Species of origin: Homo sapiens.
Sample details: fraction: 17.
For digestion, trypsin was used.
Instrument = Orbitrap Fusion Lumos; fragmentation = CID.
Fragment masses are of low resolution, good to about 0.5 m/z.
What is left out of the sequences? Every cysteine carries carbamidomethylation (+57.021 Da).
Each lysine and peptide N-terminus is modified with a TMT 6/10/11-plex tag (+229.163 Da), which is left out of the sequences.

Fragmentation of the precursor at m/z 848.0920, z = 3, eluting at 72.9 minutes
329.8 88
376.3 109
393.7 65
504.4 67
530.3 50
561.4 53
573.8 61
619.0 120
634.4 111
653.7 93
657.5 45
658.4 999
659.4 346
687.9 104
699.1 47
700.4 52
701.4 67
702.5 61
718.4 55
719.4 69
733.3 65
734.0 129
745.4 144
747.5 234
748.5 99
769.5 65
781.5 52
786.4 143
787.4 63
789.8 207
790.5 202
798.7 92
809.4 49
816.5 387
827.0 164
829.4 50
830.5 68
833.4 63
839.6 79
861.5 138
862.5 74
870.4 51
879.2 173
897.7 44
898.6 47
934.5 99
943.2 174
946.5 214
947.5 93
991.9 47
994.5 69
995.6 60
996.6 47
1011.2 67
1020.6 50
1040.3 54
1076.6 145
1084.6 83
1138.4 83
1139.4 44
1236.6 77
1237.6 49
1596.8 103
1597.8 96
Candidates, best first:
#1 QYLINSQCCSLCQPGQK | 99%
Elemental formula: C101[13C]8H178N28[15N]2O33S3
Calculated monoisotopic mass: 2541.2544 Da
Explained intensity: 62%
Cleavages seen: 13 of 16
Source protein: Tumor necrosis factor receptor superfamily member 5 (CD40, P25942)
Residues: 30-46
Stretches of unproven order: Q1-L3, S6-Q7
Fragment matches:
329.8 → y4²⁺
376.3 → y1
393.7 → y5²⁺
504.4 → y2
530.3 → y7²⁺
561.4 → y3
573.8 → y8²⁺
619.0 → b8²⁺
634.4 → b3
653.7 → y9²⁺
658.4 → y4
659.4 → y4+i
734.0 → y10²⁺
747.5 → b4
748.5 → b4+i
769.5 → y5-NH3
786.4 → y5
787.4 → y5+i
798.7 → b11²⁺
861.5 → b5
862.5 → b5+i
879.2 → b12²⁺
898.6 → y13²⁺
943.2 → b13²⁺
946.5 → y6
947.5 → y6+i
1011.2 → b15-H2O²⁺
1076.6 → b7
1236.6 → b8
1237.6 → b8+i
1596.8 → b11
1597.8 → b11+i